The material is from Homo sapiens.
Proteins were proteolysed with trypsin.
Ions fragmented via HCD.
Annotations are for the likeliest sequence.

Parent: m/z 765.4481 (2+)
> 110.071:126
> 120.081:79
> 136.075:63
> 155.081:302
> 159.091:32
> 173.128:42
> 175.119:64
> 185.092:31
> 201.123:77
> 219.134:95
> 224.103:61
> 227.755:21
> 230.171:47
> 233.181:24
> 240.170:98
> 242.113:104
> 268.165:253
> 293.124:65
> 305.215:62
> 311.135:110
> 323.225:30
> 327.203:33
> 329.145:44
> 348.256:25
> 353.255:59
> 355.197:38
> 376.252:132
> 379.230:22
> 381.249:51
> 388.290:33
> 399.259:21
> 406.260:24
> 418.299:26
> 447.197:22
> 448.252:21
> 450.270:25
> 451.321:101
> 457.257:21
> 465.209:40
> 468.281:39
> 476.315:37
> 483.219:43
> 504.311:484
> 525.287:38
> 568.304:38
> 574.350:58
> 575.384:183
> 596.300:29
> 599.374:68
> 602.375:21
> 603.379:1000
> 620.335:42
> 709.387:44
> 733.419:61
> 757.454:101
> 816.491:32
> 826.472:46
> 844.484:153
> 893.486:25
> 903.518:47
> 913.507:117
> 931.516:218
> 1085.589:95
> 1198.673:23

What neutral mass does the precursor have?
1528.882 Da, from (m/z − 1.00728) × 2.

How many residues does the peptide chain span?
13 residues long.

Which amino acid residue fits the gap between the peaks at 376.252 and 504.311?
That is a gap of 128.059, so it matches glutamine (Q) (residue mass 128.059).

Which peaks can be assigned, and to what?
{"y2 +SL": 219.13, "y6": 599.37, "b1 +(+304.21)-A": 376.25, "b2 +Q": 504.31, "b3 +V": 603.38, "b5 +PG": 757.45, "b6 +S": 844.48, "b7 +S": 931.52, "b9 +PG": 1085.59, "b10 +L": 1198.67, "y2-18": 201.12, "b6-18": 826.47, "b7-18": 913.51, "a1": 348.26, "a2": 476.32, "a3": 575.38, "a6": 816.49, "a7": 903.52, "int PG": 155.08, "int SP": 185.09, "int PGS-18": 224.10, "int PGS": 242.11, "int PGL": 268.17, "int PGSS": 329.15, "int SPGL": 355.20, "int PGLL": 381.25, "int PGLLS": 468.28, "int PGSSPG": 483.22, "whole tag": 305.22}

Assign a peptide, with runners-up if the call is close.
{"(+304.21)-AQVPGSSPGLLSL": "confident"}

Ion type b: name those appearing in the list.
b1, b2, b3, b5, b6, b7, b9 and b10.

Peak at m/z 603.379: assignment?
The ion b3 gives the peak at m/z 603.379; it corresponds to the first 3 residues (AQV), charge 1+.

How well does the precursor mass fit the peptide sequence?
The deviation from the calculated m/z of 765.4466 is +2.0 ppm.